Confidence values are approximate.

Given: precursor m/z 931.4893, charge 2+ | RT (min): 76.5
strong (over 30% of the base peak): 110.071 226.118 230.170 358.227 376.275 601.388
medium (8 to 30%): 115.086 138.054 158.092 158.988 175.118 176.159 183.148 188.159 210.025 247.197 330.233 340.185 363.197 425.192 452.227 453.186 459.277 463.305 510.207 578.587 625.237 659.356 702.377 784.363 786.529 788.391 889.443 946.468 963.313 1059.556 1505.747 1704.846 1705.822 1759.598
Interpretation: [TMT6plex]-QTAEETGLTPLETSR, 0.99
PTMs: a TMT 6/10/11-plex tag on the N-terminus; Molecular formula: C75[13C]4H133N20[15N]O30; Calculated monoisotopic mass: 1860.9632 Da; Share of listed intensity explained: 41%; Protein match: Cell division cycle protein 16 homolog (CDC16, Q13042); Location: 573-587; Precursor neutral mass: 1860.964 Da; Residues the ladder does not order: A3-E4, P10-E12, T13-S14
Identified fragments: y1-NH3 = 158.092 | y1 = 175.118 | whole tag = 230.170 | a1 = 330.233 | int. PLE = 340.185 | b1 = 358.227 | y3 = 363.197 | b2 = 459.277 | b4 = 659.356 | y6 = 702.377 | b5 = 788.391 | b6 = 889.443 | b7 = 946.468 | b8 = 1059.556

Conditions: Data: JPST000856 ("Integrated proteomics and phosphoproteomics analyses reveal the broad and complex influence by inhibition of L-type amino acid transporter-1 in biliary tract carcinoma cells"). The origin of the sample is Homo sapiens. Experimental condition: strain: KKU-100; material: biliary tract cancer cells; extract: whole proteome. Cleaved with trypsin. Instrument | Q Exactive.